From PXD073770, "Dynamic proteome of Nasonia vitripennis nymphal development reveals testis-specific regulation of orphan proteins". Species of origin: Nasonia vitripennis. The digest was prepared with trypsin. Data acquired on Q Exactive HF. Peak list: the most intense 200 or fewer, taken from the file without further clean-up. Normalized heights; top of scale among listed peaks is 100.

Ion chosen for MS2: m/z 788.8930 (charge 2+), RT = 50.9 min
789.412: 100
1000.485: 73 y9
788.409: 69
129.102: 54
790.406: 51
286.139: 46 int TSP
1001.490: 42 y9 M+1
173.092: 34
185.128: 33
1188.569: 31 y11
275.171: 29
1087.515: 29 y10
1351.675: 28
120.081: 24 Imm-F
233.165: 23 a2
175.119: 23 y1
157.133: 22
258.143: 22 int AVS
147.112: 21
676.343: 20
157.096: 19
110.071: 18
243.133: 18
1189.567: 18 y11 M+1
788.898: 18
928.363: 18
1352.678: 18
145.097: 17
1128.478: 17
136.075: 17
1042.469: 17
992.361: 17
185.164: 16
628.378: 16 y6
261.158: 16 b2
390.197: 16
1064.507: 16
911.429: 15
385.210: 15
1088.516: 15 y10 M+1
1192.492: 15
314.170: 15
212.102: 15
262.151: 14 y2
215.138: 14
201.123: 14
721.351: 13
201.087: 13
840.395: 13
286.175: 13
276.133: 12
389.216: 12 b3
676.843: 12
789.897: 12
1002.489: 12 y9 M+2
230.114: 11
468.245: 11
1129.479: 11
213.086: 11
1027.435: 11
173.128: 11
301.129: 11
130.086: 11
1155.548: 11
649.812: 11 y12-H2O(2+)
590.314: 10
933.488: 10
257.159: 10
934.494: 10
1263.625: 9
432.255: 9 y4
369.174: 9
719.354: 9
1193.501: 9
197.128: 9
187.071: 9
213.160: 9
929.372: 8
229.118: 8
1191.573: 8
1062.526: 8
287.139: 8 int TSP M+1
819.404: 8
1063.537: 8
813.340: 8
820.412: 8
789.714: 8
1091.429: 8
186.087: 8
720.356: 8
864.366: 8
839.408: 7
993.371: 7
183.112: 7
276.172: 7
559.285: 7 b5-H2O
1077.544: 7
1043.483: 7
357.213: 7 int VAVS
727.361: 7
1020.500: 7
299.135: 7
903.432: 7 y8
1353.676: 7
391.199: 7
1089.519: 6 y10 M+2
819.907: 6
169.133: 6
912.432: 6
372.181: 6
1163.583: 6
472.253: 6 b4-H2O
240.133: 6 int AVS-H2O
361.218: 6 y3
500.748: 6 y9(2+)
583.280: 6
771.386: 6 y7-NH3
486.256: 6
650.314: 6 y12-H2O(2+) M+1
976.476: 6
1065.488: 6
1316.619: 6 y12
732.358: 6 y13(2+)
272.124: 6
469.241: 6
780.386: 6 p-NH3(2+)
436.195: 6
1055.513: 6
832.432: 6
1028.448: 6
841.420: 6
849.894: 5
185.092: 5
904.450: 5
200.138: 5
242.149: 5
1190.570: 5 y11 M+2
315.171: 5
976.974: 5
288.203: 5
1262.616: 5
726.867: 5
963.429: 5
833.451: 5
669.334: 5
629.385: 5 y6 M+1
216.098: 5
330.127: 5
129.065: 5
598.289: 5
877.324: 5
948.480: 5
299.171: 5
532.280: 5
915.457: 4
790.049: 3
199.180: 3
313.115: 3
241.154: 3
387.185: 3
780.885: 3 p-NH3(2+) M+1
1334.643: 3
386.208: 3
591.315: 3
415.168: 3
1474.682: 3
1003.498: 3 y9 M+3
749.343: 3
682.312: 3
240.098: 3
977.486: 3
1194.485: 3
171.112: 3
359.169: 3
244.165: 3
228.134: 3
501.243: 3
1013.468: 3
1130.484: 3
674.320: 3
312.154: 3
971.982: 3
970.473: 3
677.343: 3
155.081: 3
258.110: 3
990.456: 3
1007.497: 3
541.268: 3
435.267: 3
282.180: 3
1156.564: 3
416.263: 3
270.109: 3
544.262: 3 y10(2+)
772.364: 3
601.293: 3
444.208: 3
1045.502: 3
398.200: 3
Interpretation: LFQTSPDC(cam)PVAVSR
Chance of being right: 99%
Lower-ranked matches: none close
Elemental formula: C68H109N19O22S | Mass error: -0.1 ppm | Cleavages seen: 11 of 13 | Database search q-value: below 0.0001 | Protein: Serine/threonine-protein kinase TOR (A0A7M7H973)
Likely interfering peptide: TALEGSGLGQTPVIMAGNHEQQK (3+), giving y1 at 147.112, b2 at 173.092, y2 at 275.171, b3 at 286.175, y5 at 669.334, y7 at 840.395, y8 at 911.429, y9 at 1042.469, y10 at 1155.548, y12 at 1351.675